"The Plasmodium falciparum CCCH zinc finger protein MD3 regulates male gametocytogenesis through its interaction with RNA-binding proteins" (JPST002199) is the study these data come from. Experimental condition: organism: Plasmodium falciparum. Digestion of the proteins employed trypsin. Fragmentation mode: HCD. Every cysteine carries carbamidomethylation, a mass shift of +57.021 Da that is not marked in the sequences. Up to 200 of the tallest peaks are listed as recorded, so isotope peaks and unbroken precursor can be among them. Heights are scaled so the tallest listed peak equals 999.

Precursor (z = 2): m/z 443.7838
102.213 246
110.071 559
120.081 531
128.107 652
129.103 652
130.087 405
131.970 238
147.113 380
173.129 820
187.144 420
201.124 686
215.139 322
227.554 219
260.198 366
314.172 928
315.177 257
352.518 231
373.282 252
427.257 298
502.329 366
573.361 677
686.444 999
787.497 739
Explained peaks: 129.10 y1-H2O; 130.09 y1-NH3; 147.11 y1; 173.13 a2; 187.14 int TL-CO; 201.12 b2; 215.14 int TL; 260.20 y2; 314.17 int LAE; 315.18 int LAE isotope; 373.28 y3; 427.26 int LAEI; 502.33 y4; 573.36 y5; 686.44 y6; 787.50 y7
Top candidate: VTLAEIIK, very strong, 99%
Calculated mass: 885.5535 Da | Precursor mass error: -0.5 ppm | Bond coverage: 7 of 7 | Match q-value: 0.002 | Observed mass: 885.553 Da